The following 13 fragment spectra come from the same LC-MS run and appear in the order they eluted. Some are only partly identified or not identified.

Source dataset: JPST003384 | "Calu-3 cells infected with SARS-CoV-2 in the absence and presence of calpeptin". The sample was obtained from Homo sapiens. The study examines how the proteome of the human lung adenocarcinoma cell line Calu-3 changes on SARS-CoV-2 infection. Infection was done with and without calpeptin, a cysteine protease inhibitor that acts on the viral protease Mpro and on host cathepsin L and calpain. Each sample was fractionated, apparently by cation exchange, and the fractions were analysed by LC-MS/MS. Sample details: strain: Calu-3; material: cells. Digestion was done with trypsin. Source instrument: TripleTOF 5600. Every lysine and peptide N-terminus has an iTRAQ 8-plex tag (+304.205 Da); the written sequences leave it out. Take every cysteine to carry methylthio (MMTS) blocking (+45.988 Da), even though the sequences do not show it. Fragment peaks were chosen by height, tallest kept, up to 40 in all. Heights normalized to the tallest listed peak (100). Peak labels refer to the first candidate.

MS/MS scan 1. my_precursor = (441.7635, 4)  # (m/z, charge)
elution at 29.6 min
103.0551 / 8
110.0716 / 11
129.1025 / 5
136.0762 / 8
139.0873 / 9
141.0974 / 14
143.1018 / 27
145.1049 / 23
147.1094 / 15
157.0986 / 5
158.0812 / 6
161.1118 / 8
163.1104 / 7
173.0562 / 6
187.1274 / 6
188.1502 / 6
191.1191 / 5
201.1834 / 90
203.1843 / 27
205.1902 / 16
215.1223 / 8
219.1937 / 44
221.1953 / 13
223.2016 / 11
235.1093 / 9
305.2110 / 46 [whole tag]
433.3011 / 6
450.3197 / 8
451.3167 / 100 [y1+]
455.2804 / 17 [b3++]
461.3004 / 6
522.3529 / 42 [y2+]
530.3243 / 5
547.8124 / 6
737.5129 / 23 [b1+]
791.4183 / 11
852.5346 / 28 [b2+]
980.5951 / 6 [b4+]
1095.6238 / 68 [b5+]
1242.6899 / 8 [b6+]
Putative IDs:
1) KDGADFAK (99%)
Matched intensity: 44%
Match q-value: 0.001

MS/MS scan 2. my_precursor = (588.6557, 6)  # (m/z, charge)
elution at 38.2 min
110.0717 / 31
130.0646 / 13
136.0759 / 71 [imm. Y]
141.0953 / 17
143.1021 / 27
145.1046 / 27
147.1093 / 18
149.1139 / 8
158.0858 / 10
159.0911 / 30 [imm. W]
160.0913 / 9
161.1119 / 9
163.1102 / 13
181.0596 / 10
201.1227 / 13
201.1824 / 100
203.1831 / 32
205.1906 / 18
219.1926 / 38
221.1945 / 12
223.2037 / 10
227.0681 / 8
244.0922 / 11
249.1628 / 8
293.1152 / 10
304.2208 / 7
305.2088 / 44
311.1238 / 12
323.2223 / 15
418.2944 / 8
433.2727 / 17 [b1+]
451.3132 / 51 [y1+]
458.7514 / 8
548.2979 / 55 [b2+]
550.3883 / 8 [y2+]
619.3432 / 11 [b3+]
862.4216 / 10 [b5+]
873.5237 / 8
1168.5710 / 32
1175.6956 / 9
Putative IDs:
1) QDAQDLYEAGEKKWGTDEVK (90%)
Matched intensity: 30%
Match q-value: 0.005

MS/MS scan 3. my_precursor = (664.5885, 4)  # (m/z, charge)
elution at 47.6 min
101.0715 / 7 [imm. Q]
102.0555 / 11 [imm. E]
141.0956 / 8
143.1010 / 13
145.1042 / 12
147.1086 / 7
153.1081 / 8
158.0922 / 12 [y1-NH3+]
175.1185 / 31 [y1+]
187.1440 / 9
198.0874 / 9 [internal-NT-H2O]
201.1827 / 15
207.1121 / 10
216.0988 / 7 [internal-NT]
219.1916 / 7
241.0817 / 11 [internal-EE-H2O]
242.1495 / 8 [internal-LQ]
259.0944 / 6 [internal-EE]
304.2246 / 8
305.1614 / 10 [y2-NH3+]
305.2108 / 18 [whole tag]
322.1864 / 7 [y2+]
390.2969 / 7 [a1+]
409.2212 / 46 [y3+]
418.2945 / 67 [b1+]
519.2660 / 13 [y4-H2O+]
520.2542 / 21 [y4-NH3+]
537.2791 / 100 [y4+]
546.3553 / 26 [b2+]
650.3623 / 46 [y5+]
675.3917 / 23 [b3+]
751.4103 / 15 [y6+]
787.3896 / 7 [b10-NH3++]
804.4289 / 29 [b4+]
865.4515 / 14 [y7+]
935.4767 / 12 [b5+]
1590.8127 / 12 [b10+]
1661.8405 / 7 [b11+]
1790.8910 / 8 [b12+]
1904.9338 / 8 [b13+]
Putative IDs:
1) LQEEMLQREEAENTLQSFR (99%)
Matched intensity: 86%
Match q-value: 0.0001

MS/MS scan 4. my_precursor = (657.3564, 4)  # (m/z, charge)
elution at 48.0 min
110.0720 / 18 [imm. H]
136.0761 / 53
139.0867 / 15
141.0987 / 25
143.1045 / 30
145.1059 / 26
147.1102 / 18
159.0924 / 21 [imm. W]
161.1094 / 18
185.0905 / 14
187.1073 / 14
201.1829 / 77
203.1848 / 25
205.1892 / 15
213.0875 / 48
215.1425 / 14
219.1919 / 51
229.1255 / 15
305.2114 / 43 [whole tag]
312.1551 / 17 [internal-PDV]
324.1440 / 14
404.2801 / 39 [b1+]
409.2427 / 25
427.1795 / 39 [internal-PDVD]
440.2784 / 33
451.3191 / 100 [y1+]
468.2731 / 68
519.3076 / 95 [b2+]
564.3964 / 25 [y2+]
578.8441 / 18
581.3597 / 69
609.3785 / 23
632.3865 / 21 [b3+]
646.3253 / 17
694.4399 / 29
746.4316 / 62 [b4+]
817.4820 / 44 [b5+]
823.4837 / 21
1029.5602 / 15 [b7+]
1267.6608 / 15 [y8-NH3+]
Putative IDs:
1) VDINAPDVDVQGPDWHLK (90%)
Matched intensity: 42%
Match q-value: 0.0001

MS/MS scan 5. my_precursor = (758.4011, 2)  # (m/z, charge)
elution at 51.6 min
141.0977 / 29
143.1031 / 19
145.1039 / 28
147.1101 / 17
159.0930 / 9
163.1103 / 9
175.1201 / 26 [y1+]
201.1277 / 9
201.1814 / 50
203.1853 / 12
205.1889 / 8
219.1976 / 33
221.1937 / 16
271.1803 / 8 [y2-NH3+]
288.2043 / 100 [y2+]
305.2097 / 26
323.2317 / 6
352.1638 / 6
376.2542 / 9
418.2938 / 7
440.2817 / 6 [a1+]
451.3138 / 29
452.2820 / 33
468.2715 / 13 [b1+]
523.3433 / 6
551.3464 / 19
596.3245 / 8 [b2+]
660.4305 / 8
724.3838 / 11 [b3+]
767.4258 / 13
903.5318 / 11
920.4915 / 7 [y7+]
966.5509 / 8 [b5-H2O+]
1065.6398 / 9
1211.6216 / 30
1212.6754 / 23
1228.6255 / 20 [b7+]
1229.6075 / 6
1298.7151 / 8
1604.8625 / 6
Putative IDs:
1) YQQLFEDIR (40%)
2) something else (60%)

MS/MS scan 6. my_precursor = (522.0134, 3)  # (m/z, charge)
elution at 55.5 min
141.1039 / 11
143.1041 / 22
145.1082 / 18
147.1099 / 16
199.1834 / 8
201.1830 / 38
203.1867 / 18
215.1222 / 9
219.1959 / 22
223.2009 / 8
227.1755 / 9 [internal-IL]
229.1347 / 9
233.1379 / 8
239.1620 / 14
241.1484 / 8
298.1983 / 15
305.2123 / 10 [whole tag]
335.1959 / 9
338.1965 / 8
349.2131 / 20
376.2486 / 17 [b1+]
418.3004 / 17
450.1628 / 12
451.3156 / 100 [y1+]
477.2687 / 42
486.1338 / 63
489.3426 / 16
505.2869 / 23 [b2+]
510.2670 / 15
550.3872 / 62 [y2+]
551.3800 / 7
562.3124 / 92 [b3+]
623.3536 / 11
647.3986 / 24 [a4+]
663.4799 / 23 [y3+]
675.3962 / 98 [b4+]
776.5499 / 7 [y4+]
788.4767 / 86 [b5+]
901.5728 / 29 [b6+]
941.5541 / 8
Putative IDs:
1) AEGILLLVK (99%)
Matched intensity: 56%
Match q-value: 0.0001

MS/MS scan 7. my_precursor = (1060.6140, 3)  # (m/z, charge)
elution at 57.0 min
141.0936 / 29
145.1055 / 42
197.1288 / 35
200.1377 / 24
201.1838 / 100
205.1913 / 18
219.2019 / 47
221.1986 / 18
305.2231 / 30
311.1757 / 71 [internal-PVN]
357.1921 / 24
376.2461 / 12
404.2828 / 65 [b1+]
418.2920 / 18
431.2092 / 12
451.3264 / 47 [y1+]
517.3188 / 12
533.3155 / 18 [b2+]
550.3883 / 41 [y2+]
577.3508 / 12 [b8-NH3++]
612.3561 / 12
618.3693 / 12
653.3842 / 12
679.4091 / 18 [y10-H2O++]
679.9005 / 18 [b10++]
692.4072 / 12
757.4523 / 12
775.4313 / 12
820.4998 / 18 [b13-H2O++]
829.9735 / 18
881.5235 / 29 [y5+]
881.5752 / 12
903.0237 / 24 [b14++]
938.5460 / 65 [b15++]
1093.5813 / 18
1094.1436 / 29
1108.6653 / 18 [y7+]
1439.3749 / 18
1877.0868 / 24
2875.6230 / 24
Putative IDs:
1) VETGILRPGMVVTFAPVNITTEVK (90%)
Matched intensity: 41%
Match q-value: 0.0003

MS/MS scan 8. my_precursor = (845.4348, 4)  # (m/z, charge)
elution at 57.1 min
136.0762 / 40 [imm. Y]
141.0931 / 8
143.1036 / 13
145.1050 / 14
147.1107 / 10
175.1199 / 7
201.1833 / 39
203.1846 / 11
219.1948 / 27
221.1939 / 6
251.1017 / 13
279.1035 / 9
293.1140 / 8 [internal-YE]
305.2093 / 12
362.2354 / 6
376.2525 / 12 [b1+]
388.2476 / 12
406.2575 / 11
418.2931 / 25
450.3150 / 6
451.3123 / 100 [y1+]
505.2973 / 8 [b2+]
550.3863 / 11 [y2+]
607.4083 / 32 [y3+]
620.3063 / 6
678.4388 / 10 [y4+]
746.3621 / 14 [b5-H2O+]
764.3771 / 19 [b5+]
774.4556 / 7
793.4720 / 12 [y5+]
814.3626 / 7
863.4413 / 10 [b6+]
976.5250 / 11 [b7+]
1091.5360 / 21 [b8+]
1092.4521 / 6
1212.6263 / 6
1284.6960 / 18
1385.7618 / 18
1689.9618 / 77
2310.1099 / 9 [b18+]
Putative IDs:
1) AEDGSVIDYELIDQDARDLYDAGVK (99%)
Matched intensity: 46%
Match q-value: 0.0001

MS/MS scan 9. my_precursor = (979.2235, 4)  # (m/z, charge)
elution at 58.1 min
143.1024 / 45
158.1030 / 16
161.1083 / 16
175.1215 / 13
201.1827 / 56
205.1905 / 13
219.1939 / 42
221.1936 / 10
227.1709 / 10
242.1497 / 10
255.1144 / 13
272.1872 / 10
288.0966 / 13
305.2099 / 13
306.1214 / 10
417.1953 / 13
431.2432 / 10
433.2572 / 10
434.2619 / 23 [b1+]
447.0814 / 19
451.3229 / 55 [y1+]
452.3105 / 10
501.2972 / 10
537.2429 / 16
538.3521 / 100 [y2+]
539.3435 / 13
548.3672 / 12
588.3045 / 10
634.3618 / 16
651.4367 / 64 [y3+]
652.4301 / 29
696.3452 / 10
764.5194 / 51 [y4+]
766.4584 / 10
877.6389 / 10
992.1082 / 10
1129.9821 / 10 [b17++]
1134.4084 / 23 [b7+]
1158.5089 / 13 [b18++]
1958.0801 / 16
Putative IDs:
1) EAESCDCLQGFQLTHSLGGGTGSGM[Oxidation]GTLLISK (75%)
2) EAESCDCLQGFQLTHSLGGGTGSGM[Oxidation]GTLLLSK (15%)

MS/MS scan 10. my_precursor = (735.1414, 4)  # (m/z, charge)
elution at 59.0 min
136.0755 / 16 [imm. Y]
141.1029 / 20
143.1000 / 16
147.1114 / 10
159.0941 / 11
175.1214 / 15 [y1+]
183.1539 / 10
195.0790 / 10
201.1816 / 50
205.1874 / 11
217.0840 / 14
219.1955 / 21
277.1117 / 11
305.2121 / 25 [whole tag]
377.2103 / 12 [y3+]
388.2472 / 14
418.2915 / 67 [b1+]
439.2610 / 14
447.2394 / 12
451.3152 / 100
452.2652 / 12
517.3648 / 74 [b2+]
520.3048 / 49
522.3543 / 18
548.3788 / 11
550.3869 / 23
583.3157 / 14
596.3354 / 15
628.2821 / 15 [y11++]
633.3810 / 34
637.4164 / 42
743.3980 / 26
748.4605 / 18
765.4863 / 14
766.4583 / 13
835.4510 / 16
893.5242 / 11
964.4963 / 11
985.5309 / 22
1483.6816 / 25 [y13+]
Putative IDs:
1) LVPLLDTGDIIIDGGNSEYRDTTR (90%)
Matched intensity: 27%
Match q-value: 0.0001

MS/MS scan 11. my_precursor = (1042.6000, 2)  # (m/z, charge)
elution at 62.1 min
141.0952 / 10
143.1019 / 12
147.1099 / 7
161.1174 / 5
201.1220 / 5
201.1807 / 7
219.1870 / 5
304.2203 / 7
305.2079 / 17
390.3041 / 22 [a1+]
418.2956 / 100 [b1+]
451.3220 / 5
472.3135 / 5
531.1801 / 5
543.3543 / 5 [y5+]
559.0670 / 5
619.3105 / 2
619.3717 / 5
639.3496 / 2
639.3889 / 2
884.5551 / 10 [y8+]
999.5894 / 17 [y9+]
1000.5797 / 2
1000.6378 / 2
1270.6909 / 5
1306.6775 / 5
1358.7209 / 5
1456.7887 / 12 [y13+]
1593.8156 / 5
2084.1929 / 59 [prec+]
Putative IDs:
1) LPIVNEDDELVAIIAR (90%)
Matched intensity: 63%
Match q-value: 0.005

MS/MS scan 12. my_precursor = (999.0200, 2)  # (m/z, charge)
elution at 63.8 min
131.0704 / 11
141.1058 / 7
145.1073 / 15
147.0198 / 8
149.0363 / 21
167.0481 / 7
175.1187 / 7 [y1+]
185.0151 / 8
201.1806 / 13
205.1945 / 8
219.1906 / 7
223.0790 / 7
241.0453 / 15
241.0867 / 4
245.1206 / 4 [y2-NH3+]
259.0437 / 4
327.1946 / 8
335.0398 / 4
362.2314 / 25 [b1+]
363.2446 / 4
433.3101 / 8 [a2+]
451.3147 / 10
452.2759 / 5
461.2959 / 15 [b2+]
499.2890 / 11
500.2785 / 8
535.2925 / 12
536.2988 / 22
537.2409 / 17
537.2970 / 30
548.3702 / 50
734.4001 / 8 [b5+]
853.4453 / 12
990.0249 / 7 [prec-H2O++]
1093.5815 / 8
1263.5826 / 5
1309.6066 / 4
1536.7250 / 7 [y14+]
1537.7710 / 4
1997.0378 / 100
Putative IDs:
1) GVGTDEACLIEILASR (90%)
Matched intensity: 15%
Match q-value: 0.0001

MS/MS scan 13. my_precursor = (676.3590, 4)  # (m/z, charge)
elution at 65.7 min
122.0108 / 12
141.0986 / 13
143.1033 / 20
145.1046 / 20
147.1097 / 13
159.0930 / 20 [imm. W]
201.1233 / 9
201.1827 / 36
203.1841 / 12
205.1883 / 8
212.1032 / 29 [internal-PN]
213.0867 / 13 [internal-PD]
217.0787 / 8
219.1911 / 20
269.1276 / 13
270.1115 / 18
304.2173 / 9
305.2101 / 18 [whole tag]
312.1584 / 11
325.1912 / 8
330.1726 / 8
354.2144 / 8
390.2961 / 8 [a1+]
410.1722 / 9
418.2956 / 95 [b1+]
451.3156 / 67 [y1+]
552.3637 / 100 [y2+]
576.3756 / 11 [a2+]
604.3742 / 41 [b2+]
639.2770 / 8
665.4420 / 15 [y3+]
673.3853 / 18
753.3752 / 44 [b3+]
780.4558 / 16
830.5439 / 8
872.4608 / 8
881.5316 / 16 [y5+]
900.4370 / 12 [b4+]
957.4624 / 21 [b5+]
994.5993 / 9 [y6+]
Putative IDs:
1) IWCFGPDGTGPNILTDITK (99%)
Matched intensity: 62%
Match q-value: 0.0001